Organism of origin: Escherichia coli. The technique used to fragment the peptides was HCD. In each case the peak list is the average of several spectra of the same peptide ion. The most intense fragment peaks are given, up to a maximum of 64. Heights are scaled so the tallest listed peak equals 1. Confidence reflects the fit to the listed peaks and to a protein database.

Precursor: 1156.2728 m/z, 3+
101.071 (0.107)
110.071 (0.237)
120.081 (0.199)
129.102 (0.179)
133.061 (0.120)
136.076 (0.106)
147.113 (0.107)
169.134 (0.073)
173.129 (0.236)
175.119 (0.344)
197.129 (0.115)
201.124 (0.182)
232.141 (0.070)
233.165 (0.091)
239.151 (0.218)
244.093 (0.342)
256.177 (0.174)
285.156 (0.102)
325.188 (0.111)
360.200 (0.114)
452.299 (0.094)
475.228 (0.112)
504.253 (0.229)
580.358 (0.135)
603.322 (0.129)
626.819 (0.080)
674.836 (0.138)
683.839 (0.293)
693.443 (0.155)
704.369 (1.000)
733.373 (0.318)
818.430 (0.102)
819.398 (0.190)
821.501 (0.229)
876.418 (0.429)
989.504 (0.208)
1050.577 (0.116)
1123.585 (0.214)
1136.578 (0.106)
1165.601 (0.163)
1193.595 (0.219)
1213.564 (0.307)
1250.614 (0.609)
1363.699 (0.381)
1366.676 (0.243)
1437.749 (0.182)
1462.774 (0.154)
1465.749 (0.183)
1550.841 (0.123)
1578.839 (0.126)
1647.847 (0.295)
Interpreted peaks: {"175.119": "y_1 +R", "232.141": "y_2 +G", "504.253": "y_6", "603.322": "y_7 +V", "704.369": "y_8 +T", "819.398": "y_9 +N(deam)", "876.418": "y_10 +G", "989.504": "y_11 +L", "1136.578": "y_12 +F", "1193.595": "y_13 +G", "1250.614": "y_14 +G", "1363.699": "y_15 +L", "1462.774": "y_16 +V", "1647.847": "y_19 +GGA", "256.177": "b_2 +VR", "452.299": "b_4 +PV", "580.358": "b_5 +Q", "693.443": "b_6 +I", "821.501": "b_7 +Q", "1050.577": "b_10 +GGD", "1165.601": "b_11 +D", "626.819": "b_12^2 +S", "1366.676": "b_13 +N", "683.839": "b_13^2", "1465.749": "b_14 +V", "733.373": "b_14^2", "1578.839": "b_15 +I", "818.430": "b_16^2 +G", "239.151": "b_2-NH3", "120.081": "b_2-NH3^2", "674.836": "b_13-H2O^2", "1437.749": "a_14", "1550.841": "a_15", "169.134": "int PV-CO", "173.129": "int TV-CO", "197.129": "int PV", "201.124": "int TV", "285.156": "int GGAV", "325.188": "int PVQ", "101.071": "immonium Q"}
Rank 1: VRPVQIQGGDDSNVIGAIGGAVLGGFLGN(deam)TVGGGTGR, 99%
Mods: deamidation on N29 | Elemental formula: C148H244N46O50 | Monoisotopic mass: 3465.7964 Da | Matched intensity: 82% | Bond coverage: 26 of 36